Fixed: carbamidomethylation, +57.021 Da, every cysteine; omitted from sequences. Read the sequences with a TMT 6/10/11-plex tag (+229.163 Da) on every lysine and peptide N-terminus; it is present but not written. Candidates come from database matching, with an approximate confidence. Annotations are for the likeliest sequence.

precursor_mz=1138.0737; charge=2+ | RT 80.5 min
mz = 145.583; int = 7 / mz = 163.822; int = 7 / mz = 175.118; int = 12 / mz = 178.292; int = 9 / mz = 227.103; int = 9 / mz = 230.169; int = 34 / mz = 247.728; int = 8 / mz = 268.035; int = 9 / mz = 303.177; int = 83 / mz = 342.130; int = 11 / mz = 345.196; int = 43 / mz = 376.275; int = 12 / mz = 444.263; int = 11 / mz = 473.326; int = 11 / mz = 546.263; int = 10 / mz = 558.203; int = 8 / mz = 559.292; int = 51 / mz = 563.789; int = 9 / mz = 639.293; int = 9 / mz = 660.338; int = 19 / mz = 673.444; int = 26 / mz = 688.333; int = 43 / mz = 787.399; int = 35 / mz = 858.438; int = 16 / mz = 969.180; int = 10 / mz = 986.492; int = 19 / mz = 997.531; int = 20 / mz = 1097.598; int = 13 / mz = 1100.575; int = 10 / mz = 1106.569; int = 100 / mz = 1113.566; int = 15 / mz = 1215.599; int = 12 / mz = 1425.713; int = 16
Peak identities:
ion	m/z
y1 +R	175.118
y2 +Q	303.177
y4 +QD	546.263
b1 +D	345.196
b2 +V	444.263
b3 +D	559.292
b4 +E	688.333
b5 +V	787.399
b6 +A	858.438
b7 +Q	986.492
a4	660.338
tag ion	230.169
Interpretation: DVDEVAQLDM[Oxidation]ALALQDQR
Confidence: confident, 99%
Next best: -
Formula: C92[13C]4H160N25[15N]O35S
Error: -1.6 ppm
Intensity explained: 53%
Backbone bonds with an ion: 10 of 17
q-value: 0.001

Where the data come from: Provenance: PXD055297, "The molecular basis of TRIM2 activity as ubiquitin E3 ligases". Species in the dataset: Homo sapiens and Mus musculus. Sample conditions: method: TMT isobaric labelling, high pH reversed-phase fractionation, nanoLC-MS/MS DDA; fraction: fraction 7. Digestion of the proteins employed trypsin. Method used for fragmentation: HCD.